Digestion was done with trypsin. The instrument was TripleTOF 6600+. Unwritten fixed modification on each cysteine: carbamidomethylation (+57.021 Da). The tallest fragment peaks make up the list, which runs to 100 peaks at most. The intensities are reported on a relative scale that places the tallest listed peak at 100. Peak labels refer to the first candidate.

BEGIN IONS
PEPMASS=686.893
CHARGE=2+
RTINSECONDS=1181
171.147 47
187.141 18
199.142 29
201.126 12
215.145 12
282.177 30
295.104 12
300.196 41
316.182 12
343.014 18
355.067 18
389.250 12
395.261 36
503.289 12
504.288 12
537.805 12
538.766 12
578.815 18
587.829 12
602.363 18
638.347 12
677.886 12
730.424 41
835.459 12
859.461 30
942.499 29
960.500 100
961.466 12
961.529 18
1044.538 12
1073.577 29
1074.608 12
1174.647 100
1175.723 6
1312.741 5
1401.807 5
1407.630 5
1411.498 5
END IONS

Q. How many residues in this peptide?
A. It has 12 residues.

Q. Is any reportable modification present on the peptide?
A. Negative.

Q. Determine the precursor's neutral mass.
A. It comes to 1371.771 Da, via (m/z − 1.00728) × 2.

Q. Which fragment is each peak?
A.
y3+: 389.25
y4+: 503.29
y5+: 602.36
y6+: 730.42
y7+: 859.46
y8+: 960.50
y9+: 1073.58
y10+: 1174.65
y10++: 587.83
b2+: 199.14
b3+: 300.20
y8-H2O+: 942.50
y10-H2O++: 578.82
b3-H2O+: 282.18
b4-H2O+: 395.26
a2+: 171.15
p-H2O++: 677.89

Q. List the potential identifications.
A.
1) VVTLTEQVNTLR | confident, 99%